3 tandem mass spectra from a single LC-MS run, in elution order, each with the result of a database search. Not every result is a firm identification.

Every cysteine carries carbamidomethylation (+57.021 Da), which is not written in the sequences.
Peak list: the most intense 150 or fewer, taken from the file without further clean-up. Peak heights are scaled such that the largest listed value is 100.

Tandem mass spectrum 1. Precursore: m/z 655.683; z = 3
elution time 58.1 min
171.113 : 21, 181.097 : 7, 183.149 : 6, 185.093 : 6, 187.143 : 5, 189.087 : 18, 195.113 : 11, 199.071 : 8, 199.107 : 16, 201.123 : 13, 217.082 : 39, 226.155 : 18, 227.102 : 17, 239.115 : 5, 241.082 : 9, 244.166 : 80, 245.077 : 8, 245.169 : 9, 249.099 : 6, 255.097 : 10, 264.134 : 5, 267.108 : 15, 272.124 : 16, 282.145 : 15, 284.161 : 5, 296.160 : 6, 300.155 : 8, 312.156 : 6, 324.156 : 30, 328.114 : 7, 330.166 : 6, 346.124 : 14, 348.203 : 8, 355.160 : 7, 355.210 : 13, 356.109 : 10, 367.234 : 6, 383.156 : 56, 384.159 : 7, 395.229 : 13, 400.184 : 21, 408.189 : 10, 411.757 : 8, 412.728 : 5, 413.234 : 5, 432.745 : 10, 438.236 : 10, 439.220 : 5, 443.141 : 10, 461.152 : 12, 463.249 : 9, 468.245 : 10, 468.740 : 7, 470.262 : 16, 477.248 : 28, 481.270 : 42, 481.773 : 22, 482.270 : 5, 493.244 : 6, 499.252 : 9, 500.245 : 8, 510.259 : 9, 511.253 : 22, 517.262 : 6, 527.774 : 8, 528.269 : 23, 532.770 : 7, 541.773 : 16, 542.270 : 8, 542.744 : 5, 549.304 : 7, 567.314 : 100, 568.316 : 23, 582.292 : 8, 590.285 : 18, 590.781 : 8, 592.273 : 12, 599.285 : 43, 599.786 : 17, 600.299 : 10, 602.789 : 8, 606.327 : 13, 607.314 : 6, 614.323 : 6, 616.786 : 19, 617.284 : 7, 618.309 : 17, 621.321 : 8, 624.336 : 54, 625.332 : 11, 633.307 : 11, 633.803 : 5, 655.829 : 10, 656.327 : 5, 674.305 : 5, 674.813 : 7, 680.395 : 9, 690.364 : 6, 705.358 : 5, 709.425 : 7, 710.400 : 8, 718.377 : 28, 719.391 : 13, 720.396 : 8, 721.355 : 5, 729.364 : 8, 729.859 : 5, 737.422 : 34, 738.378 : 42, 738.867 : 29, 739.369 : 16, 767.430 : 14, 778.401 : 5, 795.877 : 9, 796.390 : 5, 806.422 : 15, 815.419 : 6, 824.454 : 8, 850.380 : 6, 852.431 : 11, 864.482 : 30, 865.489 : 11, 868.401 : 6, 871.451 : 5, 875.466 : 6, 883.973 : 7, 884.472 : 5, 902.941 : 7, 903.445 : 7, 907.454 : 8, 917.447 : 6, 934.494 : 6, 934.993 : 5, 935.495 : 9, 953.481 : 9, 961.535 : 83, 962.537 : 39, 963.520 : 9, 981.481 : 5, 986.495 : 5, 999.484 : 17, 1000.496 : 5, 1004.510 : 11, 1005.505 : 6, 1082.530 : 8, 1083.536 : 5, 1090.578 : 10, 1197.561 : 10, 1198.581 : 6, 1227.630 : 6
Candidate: PTTIDPIHEPPSLPPEPK
Confidence in the match: secure
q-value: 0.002 | Protein match: Bromodomain-containing protein 4 (BRD4, O60885) | Residues: 297-314
Peak labels: y2 at 244.17 | y4 at 470.26 | y5 at 567.31 | y5(2+) at 284.16 | y6 at 680.40 | y7 at 767.43 | y8 at 864.48 | y8(2+) at 432.75 | y9 at 961.54 | y9(2+) at 481.27 | y10 at 1090.58 | y11 at 1227.63 | y11(2+) at 614.32 | y13(2+) at 719.39 | y16(2+) at 883.97 | y17(2+) at 934.49 | b2 at 199.11 | b3 at 300.16 | b5 at 528.27 | b8 at 875.47 | b8(2+) at 438.24 | b9 at 1004.51 | y2-H2O at 226.16 | y5-H2O at 549.30 | b2-H2O at 181.10 | b3-H2O at 282.15 | b4-H2O at 395.23 | b5-H2O at 510.26 | b6-H2O at 607.31 | b9-H2O at 986.50 | b16-H2O(2+) at 852.43 | a2 at 171.11 | int. TID-H2O at 312.16 | int. EPP at 324.16 | int. TID at 330.17 | int. PIH at 348.20 | int. PIHE at 477.25 | int. PSLPPE at 621.32 | y2+i at 245.17 | y9(2+)+i at 481.77 | y9(2+)+2i at 482.27 | y5+i at 568.32 | y8+i at 865.49 | y16(2+)+i at 884.47 | y17(2+)+i at 934.99 | y17(2+)+2i at 935.50 | y9+i at 962.54 | b9+i at 1005.51

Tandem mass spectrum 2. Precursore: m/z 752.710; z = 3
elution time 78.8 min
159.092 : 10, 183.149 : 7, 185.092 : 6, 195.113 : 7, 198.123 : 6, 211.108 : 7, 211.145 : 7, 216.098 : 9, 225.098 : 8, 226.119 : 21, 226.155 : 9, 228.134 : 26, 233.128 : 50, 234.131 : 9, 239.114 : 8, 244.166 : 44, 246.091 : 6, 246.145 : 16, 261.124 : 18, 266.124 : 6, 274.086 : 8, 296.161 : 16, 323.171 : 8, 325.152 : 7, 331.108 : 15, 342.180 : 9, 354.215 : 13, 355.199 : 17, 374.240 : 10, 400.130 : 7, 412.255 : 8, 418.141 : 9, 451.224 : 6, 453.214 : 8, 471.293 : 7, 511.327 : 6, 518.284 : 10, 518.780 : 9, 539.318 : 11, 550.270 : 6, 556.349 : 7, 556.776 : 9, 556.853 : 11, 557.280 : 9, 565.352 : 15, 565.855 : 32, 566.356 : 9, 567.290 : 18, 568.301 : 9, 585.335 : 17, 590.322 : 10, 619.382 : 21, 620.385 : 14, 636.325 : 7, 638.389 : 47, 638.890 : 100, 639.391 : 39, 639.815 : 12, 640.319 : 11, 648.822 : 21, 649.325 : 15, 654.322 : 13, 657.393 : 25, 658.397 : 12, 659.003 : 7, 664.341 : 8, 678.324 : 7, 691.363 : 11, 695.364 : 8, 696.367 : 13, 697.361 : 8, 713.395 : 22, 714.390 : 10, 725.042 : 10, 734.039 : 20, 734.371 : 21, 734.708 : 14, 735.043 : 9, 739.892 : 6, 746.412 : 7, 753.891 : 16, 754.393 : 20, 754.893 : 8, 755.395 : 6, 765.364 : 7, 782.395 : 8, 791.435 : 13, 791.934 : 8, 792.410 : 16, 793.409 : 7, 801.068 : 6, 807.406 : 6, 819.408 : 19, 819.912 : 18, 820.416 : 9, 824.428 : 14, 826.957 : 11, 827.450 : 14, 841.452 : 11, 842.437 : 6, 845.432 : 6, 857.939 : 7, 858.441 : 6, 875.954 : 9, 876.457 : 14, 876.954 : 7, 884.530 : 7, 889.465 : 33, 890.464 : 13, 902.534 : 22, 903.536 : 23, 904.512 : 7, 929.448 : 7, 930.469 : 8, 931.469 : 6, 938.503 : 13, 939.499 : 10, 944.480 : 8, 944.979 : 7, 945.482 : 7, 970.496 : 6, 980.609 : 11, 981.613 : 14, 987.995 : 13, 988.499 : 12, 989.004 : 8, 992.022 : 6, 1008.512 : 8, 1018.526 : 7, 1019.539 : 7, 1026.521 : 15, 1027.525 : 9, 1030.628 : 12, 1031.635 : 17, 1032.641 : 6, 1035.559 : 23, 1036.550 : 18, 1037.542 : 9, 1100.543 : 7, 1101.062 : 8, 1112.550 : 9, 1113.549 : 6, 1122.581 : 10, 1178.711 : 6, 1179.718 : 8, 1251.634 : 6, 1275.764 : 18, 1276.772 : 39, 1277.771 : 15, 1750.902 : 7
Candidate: (fo)-NMGSWASLVQKHPTTPSSTAK
Confidence in the match: uncertain
Peak labels: y7 at 691.36 | y8 at 792.41 | y9 at 889.47 | y10 at 1026.52 | y15(2+) at 791.44 | y16(2+) at 826.96 | y19(2+) at 992.02 | b2 at 274.09 | b3 at 331.11 | b4 at 418.14 | y10-H2O at 1008.51 | b4-H2O at 400.13 | a2 at 246.09 | immonium W at 159.09 | y15(2+)+i at 791.93 | y8+i at 793.41 | y9+i at 890.46 | y10+i at 1027.53

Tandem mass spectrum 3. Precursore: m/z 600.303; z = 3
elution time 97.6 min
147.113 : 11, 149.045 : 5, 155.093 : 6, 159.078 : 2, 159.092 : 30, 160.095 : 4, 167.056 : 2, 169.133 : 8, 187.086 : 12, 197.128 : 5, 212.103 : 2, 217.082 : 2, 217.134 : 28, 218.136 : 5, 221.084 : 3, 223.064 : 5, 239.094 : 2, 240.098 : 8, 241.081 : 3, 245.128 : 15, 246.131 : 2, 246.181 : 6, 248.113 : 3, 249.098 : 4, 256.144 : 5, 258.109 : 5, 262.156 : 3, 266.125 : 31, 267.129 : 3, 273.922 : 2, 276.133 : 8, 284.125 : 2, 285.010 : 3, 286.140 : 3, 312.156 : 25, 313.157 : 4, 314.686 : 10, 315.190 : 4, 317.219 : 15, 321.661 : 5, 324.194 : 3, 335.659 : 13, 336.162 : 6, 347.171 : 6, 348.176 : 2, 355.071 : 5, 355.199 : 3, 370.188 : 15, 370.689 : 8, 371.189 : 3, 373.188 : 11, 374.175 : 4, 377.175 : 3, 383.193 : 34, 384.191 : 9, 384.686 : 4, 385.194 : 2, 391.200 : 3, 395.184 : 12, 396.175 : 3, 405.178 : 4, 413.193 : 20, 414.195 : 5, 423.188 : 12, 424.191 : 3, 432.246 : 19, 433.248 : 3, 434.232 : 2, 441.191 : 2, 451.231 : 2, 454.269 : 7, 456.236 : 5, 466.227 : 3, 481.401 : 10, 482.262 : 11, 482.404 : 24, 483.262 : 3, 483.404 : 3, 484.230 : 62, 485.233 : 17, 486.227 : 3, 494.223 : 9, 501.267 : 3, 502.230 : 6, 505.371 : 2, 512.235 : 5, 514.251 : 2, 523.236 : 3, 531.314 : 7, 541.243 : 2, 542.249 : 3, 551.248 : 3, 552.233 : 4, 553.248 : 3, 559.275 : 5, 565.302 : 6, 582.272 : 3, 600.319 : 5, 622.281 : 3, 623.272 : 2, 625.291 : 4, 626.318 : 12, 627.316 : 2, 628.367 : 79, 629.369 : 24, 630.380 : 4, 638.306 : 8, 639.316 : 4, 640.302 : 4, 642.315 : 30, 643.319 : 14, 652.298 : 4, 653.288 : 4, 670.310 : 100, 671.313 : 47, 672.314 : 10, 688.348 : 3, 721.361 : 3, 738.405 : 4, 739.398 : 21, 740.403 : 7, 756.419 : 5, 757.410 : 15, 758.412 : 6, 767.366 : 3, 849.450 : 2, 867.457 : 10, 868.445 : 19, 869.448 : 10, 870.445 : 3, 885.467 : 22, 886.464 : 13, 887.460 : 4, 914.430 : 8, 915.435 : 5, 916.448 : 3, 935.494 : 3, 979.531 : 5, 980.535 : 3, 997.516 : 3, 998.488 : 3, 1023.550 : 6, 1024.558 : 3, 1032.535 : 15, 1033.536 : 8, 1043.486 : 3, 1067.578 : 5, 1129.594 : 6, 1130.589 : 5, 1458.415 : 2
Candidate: HQFAWPFQQ(deam)PVDAVK
Confidence in the match: favoured
Other contenders: HQFAWPFQ(deam)QPVDAVK [outside chance]
Protein match: Bromodomain-containing protein 4 (BRD4, O60885) | Residues: 77-91
Peak labels for the leading candidate: y1 at 147.11 | y2 at 246.18 | y3 at 317.22 | y4 at 432.25 | y5 at 531.31 | y6 at 628.37 | y6(2+) at 314.69 | y7 at 757.41 | y8 at 885.47 | y9 at 1032.54 | y10 at 1129.59 | y10(2+) at 565.30 | b2 at 266.13 | b3 at 413.19 | b4 at 484.23 | b5 at 670.31 | b5(2+) at 335.66 | b6 at 767.37 | b7 at 914.43 | y7-H2O at 739.40 | y8-H2O at 867.46 | y8-NH3 at 868.45 | y8-H2O(2+) at 434.23 | b2-H2O at 248.11 | b2-NH3 at 249.10 | b3-H2O at 395.18 | b5-H2O at 652.30 | b5-NH3 at 653.29 | a4 at 456.24 | a5 at 642.32 | int. PV-CO at 169.13 | int. PV at 197.13 | int. PF-CO at 217.13 | int. PF at 245.13 | int. QQ(deam) at 258.11 | int. QF at 276.13 | int. VDA at 286.14 | int. PVD at 312.16 | int. QFA at 347.17 | int. PFQ at 373.19 | int. PVDA at 383.19 | int. FQQ(deam) at 405.18 | int. PVDAV at 482.26 | int. PFQQ(deam) at 502.23 | immonium W at 159.09 | immonium W+i at 160.10 | int. PF-CO+i at 218.14 | int. PF+i at 246.13 | b2+i at 267.13 | int. PVD+i at 313.16 | y6(2+)+i at 315.19 | b5(2+)+i at 336.16 | int. QFA+i at 348.18 | b3+i at 414.20 | y4+i at 433.25 | int. PVDAV+i at 483.26 | b4+i at 485.23 | y6+i at 629.37 | a5+i at 643.32 | b5+i at 671.31 | b5+2i at 672.31 | y7-H2O+i at 740.40 | y7+i at 758.41 | y8-NH3+i at 869.45 | y8-NH3+2i at 870.45 | y8+i at 886.46 | y8+2i at 887.46 | b7+i at 915.44 | y9+i at 1033.54 | y10+i at 1130.59

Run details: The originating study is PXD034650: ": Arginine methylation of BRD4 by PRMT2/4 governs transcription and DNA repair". Sample species: Homo sapiens. Recorded for this sample: strain: HEK293T; material: Myc-BRD4 immunoprecipitate gel band; genotype: overexpression of Myc-BRD4. Digestion protease: trypsin. Spectra were recorded on Orbitrap Fusion Lumos using HCD fragmentation.